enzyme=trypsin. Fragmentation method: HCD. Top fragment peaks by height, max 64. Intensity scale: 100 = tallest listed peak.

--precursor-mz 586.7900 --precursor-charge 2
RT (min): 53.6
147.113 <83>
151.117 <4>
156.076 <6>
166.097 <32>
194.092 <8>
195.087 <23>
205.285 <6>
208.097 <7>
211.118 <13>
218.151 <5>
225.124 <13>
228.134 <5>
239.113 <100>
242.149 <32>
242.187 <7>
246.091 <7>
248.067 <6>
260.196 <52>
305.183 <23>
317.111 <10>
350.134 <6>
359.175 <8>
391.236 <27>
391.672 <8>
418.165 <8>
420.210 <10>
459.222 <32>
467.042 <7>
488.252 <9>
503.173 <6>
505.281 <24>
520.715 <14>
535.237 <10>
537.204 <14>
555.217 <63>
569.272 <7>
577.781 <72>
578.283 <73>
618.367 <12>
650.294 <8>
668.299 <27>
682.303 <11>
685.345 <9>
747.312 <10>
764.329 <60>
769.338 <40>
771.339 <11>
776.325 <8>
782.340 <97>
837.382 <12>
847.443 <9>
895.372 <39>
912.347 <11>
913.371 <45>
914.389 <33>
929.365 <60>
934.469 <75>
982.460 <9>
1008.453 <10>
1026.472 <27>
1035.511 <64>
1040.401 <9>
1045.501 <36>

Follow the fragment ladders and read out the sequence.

Charge 2+ and m/z 586.7900 put the neutral mass of the precursor at 1171.565 Da.

Take water plus a proton (19.018) as the start and read the y series from the C-terminus:
y1 147.113: +128.095 = K
y2 260.196: +113.083 = L/I
y3 391.236: +131.040 = M
y4 505.281: +114.045 = N
y5 618.367: +113.086 = L/I
y7 847.443: +229.076 = maybe D + N; order not shown
y8 934.469: +87.026 = S
y9 1035.511: +101.042 = T
What remains between the final y ion and the whole peptide (MH+)? 137.06 = H

Here is the b series, read from the N-terminus and starting from a proton (1.007):
b2 239.113: +238.106 = maybe H + T; order not shown
b ion 555.217: +316.104 = a stretch of undetermined residues
b ion 668.299: +113.082 = L/I
b ion 782.340: +114.041 = N
b ion 913.371: +131.031 = M
b ion 1026.472: +113.101 = L/I
The gap from the last b ion to the whole peptide (MH+, less water) is 128.09, which corresponds to K

Putting the steps together: HTS<gap 229.076>LNMLK. This is not a full sequence. Read L as L or I.

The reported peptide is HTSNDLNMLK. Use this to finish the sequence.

ND accounts for the 229.076 gap (calc. 229.070).
Its calculated mass is 1171.566 Da, and the precursor gives 1171.565.

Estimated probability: 0.99
Explained peaks: 147.113 (y1) | 211.118 (a2) | 228.134 (int(LN)) | 239.113 (b2) | 242.187 (y2-18) | 246.091 (int(NM)) | 260.196 (y2) | 317.111 (int(SND)) | 359.175 (int(LNM)) | 391.236 (y3) | 391.672 (b7^2) | 459.222 (y8-17^2) | 488.252 (y4-17) | 505.281 (y4) | 537.204 (b5-18) | 555.217 (b5) | 577.781 (precursor-18^2) | 578.283 (precursor-17^2) | 618.367 (y5) | 650.294 (b6-18) | 668.299 (b6) | 764.329 (b7-18) | 782.340 (b7) | 847.443 (y7) | 895.372 (b8-18) | 913.371 (b8) | 934.469 (y8) | 1008.453 (b9-18) | 1026.472 (b9) | 1035.511 (y9)